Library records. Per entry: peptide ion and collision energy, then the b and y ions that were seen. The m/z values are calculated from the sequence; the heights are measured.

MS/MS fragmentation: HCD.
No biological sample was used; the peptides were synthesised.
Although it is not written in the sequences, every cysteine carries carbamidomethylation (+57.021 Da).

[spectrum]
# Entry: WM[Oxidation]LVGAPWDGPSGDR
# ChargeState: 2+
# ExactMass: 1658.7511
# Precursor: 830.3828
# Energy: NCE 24
MZ:175.119, height:4, label:y1
MZ:290.146, height:1, label:y2
MZ:334.122, height:52, label:b2
MZ:347.167, height:2, label:y3
MZ:447.206, height:42, label:b3
MZ:493.720, height:2, label:y9^2+
MZ:529.239, height:5, label:y10^2+
MZ:531.252, height:4, label:y5
MZ:546.274, height:30, label:b4
MZ:588.274, height:36, label:y6
MZ:603.296, height:6, label:b5
MZ:663.826, height:4, label:y13^2+
MZ:674.333, height:32, label:b6
MZ:703.301, height:8, label:y7
MZ:737.343, height:3, label:y14^2+
MZ:889.380, height:3, label:y8
MZ:957.465, height:2, label:b8
MZ:986.433, height:100, label:y9
MZ:1057.470, height:14, label:y10
MZ:1072.492, height:6, label:b9
MZ:1114.491, height:75, label:y11
MZ:1213.560, height:26, label:y12
MZ:1326.644, height:36, label:y13
MZ:1473.679, height:1, label:y14

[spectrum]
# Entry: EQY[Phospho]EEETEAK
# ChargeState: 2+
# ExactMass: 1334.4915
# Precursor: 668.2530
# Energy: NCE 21
MZ:147.113, height:26, label:y1
MZ:218.150, height:64, label:y2
MZ:258.108, height:19, label:b2
MZ:347.193, height:51, label:y3
MZ:448.240, height:100, label:y4
MZ:501.138, height:5, label:b3
MZ:539.702, height:10, label:y8^2+
MZ:577.283, height:74, label:y5
MZ:603.732, height:10, label:y9^2+
MZ:630.181, height:2, label:b4
MZ:706.325, height:77, label:y6
MZ:759.223, height:3, label:b5
MZ:835.368, height:46, label:y7
MZ:888.266, height:4, label:b6
MZ:1078.398, height:77, label:y8
MZ:1118.356, height:2, label:b8
MZ:1189.393, height:2, label:b9

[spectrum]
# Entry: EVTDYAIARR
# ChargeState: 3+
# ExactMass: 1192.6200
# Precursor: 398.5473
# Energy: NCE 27
MZ:175.119, height:4, label:y1
MZ:229.118, height:1, label:b2
MZ:258.174, height:2, label:y4^2+
MZ:293.693, height:8, label:y5^2+
MZ:375.224, height:51, label:y6^2+
MZ:402.257, height:1, label:y3
MZ:432.738, height:42, label:y7^2+
MZ:483.262, height:100, label:y8^2+
MZ:515.341, height:1, label:y4
MZ:532.796, height:4, label:y9^2+
MZ:586.378, height:1, label:y5

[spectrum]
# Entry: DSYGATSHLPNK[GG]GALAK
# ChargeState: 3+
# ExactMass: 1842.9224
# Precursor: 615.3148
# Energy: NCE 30
MZ:147.113, height:5, label:y1
MZ:203.066, height:13, label:b2
MZ:218.150, height:7, label:y2
MZ:331.234, height:3, label:y3
MZ:366.130, height:2, label:b3
MZ:402.271, height:1, label:y4
MZ:423.151, height:2, label:b4
MZ:456.767, height:6, label:y8^2+
MZ:459.293, height:4, label:y5
MZ:494.188, height:1, label:b5
MZ:513.309, height:2, label:y9^2+
MZ:581.838, height:9, label:y10^2+
MZ:625.354, height:9, label:y11^2+
MZ:675.878, height:18, label:y12^2+
MZ:701.430, height:2, label:y6
MZ:711.397, height:21, label:y13^2+
MZ:739.907, height:100, label:y14^2+
MZ:815.473, height:2, label:y7
MZ:821.439, height:33, label:y15^2+
MZ:912.526, height:39, label:y8
MZ:1025.610, height:8, label:y9
MZ:1162.669, height:1, label:y10

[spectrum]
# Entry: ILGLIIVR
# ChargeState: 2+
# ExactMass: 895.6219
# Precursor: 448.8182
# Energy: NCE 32
MZ:175.119, height:8, label:y1
MZ:227.175, height:14, label:b2
MZ:274.187, height:2, label:y2
MZ:284.197, height:16, label:b3
MZ:387.271, height:8, label:y3
MZ:397.281, height:5, label:b4
MZ:500.355, height:14, label:y4
MZ:613.440, height:5, label:y5
MZ:670.461, height:100, label:y6
MZ:783.545, height:26, label:y7

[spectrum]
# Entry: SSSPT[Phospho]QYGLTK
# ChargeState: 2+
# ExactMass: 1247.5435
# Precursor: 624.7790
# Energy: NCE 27
MZ:147.113, height:10, label:y1
MZ:175.071, height:10, label:b2
MZ:248.160, height:13, label:y2
MZ:262.103, height:2, label:b3
MZ:361.245, height:3, label:y3
MZ:418.266, height:12, label:y4
MZ:494.231, height:100, label:y8^2+
MZ:537.747, height:52, label:y9^2+
MZ:581.329, height:16, label:y5
MZ:709.388, height:10, label:y6
MZ:987.455, height:22, label:y8
MZ:1074.487, height:14, label:y9

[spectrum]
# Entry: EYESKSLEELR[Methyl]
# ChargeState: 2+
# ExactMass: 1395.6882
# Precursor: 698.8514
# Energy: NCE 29
MZ:189.135, height:33, label:y1
MZ:293.113, height:20, label:b2
MZ:302.219, height:35, label:y2
MZ:422.156, height:11, label:b3
MZ:431.261, height:12, label:y3
MZ:444.761, height:4, label:y7^2+
MZ:488.277, height:36, label:y8^2+
MZ:509.188, height:3, label:b4
MZ:548.246, height:3, label:b9^2+
MZ:552.798, height:29, label:y9^2+
MZ:560.304, height:23, label:y4
MZ:634.330, height:48, label:y10^2+
MZ:673.388, height:18, label:y5
MZ:760.420, height:100, label:y6
MZ:888.515, height:26, label:y7
MZ:966.441, height:3, label:b8
MZ:975.547, height:54, label:y8
MZ:1104.589, height:25, label:y9

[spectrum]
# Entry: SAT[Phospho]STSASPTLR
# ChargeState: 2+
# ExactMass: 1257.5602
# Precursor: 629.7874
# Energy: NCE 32
MZ:159.076, height:16, label:b2
MZ:175.119, height:11, label:y1
MZ:288.203, height:2, label:y2
MZ:340.090, height:11, label:b3
MZ:389.251, height:3, label:y3
MZ:486.303, height:39, label:y4
MZ:573.336, height:55, label:y5
MZ:644.373, height:44, label:y6
MZ:731.405, height:100, label:y7
MZ:832.452, height:70, label:y8
MZ:919.484, height:42, label:y9

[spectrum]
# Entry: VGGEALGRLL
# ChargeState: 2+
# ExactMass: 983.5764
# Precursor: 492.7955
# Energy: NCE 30
MZ:132.102, height:4, label:y1
MZ:157.097, height:42, label:b2
MZ:214.119, height:28, label:b3
MZ:245.186, height:5, label:y2
MZ:286.200, height:2, label:y5^2+
MZ:321.719, height:2, label:y6^2+
MZ:343.161, height:17, label:b4
MZ:370.706, height:6, label:b8^2+
MZ:401.287, height:5, label:y3
MZ:414.198, height:9, label:b5
MZ:427.248, height:1, label:b9^2+
MZ:458.309, height:100, label:y4
MZ:527.282, height:3, label:b6
MZ:571.393, height:71, label:y5
MZ:584.304, height:2, label:b7
MZ:642.430, height:89, label:y6
MZ:740.405, height:4, label:b8
MZ:771.472, height:11, label:y7
MZ:828.494, height:41, label:y8
MZ:853.489, height:1, label:b9
MZ:885.515, height:91, label:y9

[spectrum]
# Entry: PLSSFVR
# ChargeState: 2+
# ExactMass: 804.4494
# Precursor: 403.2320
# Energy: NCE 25
MZ:175.119, height:3, label:y1
MZ:211.144, height:15, label:b2
MZ:298.176, height:3, label:b3
MZ:421.256, height:2, label:y3
MZ:508.288, height:8, label:y4
MZ:595.320, height:100, label:y5
MZ:708.404, height:41, label:y6

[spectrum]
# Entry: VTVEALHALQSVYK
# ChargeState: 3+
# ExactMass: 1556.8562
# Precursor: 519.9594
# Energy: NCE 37
MZ:147.113, height:66, label:y1
MZ:201.123, height:100, label:b2
MZ:310.176, height:78, label:y2
MZ:409.245, height:14, label:y3
MZ:473.261, height:78, label:y8^2+
MZ:496.277, height:25, label:y4
MZ:529.803, height:12, label:y9^2+
MZ:565.322, height:10, label:y10^2+
MZ:624.335, height:17, label:y5
MZ:629.843, height:15, label:y11^2+
MZ:679.377, height:19, label:y12^2+
MZ:729.901, height:12, label:y13^2+
MZ:737.419, height:42, label:y6
MZ:808.456, height:69, label:y7
MZ:945.515, height:59, label:y8
MZ:1058.599, height:12, label:y9
MZ:1129.636, height:20, label:y10
MZ:1258.679, height:10, label:y11